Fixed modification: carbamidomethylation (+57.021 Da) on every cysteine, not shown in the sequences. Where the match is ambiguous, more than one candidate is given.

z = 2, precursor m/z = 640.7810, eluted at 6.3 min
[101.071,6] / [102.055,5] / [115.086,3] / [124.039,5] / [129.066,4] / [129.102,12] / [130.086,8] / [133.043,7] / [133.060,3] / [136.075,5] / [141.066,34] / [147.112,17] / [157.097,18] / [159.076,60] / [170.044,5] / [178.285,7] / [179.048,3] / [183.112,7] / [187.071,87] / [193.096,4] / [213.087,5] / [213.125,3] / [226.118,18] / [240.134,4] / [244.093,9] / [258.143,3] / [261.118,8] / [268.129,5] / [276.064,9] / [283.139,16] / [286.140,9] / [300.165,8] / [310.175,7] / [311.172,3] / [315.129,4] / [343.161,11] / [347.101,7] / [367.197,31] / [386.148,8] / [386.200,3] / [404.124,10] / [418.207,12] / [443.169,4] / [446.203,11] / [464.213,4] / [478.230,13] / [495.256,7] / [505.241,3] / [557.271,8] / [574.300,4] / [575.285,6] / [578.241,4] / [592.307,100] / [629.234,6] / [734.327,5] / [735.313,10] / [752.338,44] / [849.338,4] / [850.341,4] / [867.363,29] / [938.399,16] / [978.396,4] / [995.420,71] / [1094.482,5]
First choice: GEVGADCPQGYK, 99%
PTMs: only the fixed ones; Chemical formula: C53H81N15O20S; Mass error: -2.2 ppm; Backbone bonds with an ion: 10 of 11; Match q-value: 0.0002; Protein: Latent-transforming growth factor beta-binding protein 3 (LTBP3, Q9NS15); Protein positions: 335-346; Species: Homo sapiens; Order not shown by the fragments: G1-E2
Peaks accounted for: imm(Q) at 101.07, imm(E) at 102.06, GA internal at 129.07, y1-H2O at 129.10, y1-NH3 at 130.09, imm(C(cam)) at 133.04, imm(Y) at 136.08, y1 at 147.11, VG internal at 157.10, a2 at 159.08, b2 at 187.07, PQ internal at 226.12, GAD internal at 244.09, a3 at 258.14, b3-H2O at 268.13, DC internal at 276.06, PQG internal at 283.14, b3 at 286.14, y2 at 310.18, b4 at 343.16, ADC internal at 347.10, y3 at 367.20, CPQ internal at 386.15, GADC internal at 404.12, CPQG internal at 443.17, PQGY internal at 446.20, y4-NH3 at 478.23, y4 at 495.26, y5-NH3 at 575.29, y5 at 592.31, y6-NH3 at 735.31, y6 at 752.34, y7-NH3 at 850.34, y7 at 867.36, y8 at 938.40, y9-NH3 at 978.40, y9 at 995.42, y10 at 1094.48

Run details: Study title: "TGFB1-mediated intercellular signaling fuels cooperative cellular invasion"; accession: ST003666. Sampled organism(s): Homo sapiens. The sample: material: conditioned medium; strain: follower subpopulation. Peptides were produced with trypsin as the protease. Instrument: Thermo Orbitrap Fusion Lumos Tribrid; fragmentation: HCD.